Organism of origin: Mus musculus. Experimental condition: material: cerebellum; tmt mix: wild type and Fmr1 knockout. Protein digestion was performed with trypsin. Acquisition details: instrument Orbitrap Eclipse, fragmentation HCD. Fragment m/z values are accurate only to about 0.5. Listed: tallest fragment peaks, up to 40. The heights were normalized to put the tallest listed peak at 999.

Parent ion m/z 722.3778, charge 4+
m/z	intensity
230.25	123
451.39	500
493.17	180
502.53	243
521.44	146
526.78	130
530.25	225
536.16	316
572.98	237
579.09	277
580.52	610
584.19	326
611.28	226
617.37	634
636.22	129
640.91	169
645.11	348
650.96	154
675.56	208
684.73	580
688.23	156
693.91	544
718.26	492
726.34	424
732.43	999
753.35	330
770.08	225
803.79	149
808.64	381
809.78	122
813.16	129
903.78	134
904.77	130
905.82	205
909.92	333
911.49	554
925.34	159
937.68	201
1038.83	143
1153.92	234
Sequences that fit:
#1 [TMTpro]-K[TMTpro]QGEDNSHTQDTEDLEK[TMTpro] | high, 99%
Modifications: a TMTpro tag on the N-terminus, a TMTpro tag on K1 and a TMTpro tag on K17; Theoretical neutral mass: 2885.4824 Da; Bonds covered: 13 of 16; Observed mass: 2885.482 Da
Peak labels: b14+++ at 732.43, b11+++ at 617.37, y2 at 580.52, b7++ at 684.73, b13+++ or y3 at 693.91, y1 at 451.39, prec-H2O++++ at 718.26, y4 at 808.64, b8++ at 753.35, b5++ at 584.19, b9+++ at 536.16, b10+++ at 579.09, b8+++ at 502.53, y7 at 1153.92, b15+++ at 770.08, y3-H2O or b7-H2O++ at 675.56, b3-NH3 at 905.82, y5 at 937.68, b6++ at 640.91, b11++ at 925.34, b12+++ at 650.96, b9++ at 803.79, y6 at 1038.83, b4++ at 526.78, b16+++ at 813.16, y4 13C at 809.78